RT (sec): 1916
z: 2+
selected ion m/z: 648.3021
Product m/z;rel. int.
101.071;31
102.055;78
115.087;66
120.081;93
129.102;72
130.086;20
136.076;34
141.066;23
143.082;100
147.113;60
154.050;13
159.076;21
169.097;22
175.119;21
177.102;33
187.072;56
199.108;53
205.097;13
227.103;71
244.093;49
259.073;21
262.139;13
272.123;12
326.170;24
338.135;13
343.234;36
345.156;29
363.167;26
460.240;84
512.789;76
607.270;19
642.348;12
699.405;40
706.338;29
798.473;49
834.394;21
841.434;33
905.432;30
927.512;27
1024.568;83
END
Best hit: ADGFAQVM(+15.99)PTDK
Conf.: 0.99
Alternative assignments: -
Monoisotopic mass: 1294.5864 Da
Mass error: +2.5 ppm
Backbone bonds with an ion: 9 of 11
Source protein: Plasma membrane ATPase (PANT1444_LOCUS19068, A0A7S0I0Q1)
Organism: Phaeocystis antarctica
Observed mass: 1294.590 Da
Stretches of unproven order: A1-D2, P9-T10
Peak identities: 101.071 [immonium Q], 120.081 [immonium F], 129.102 [y1-H2O], 130.086 [y1-NH3], 147.113 [y1], 159.076 [a2], 187.072 [b2], 244.093 [b3], 262.139 [y2], 345.156 [y6-NH3 2+], 460.240 [y4], 607.270 [y5], 642.348 [y6-CH4SO], 706.338 [y6], 834.394 [y7], 905.432 [y8]

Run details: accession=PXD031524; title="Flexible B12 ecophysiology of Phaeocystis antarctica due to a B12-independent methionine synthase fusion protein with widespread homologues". This sample is of Phaeocystis antarctica origin. The enzyme used for digestion was trypsin. Instrument for these spectra: Q Exactive.